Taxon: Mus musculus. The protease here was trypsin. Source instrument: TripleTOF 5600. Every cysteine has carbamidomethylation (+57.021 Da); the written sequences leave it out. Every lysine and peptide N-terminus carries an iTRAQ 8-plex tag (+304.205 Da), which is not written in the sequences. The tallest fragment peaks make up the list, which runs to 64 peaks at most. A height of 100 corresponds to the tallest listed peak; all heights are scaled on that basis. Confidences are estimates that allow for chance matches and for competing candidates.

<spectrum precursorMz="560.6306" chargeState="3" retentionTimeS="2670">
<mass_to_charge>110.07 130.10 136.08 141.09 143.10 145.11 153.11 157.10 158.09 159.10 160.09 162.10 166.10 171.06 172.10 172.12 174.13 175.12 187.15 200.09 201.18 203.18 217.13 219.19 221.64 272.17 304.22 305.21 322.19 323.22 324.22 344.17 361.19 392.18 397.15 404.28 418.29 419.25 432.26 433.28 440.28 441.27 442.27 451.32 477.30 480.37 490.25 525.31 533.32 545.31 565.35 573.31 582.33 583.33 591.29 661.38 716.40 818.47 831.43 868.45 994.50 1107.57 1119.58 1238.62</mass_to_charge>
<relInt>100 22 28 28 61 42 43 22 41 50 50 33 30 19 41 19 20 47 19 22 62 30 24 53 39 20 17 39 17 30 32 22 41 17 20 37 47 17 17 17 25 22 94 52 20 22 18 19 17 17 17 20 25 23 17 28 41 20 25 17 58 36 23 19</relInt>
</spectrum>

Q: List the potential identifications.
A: HMIYDLIEWR
Certainty: 99%

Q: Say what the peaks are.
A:
- 110.07: imm. H
- 136.08: imm. Y
- 175.12: y(1)
- 221.64: b(1) 2+
- 305.21: intact tag
- 344.17: y(2)-NH3
- 361.19: y(2)
- 392.18: IYD internal
- 442.27: b(1)
- 490.25: y(3)
- 545.31: a(2)
- 573.31: b(2)
- 716.40: y(5)
- 831.43: y(6)
- 994.50: y(7)
- 1107.57: y(8)
- 1238.62: y(9)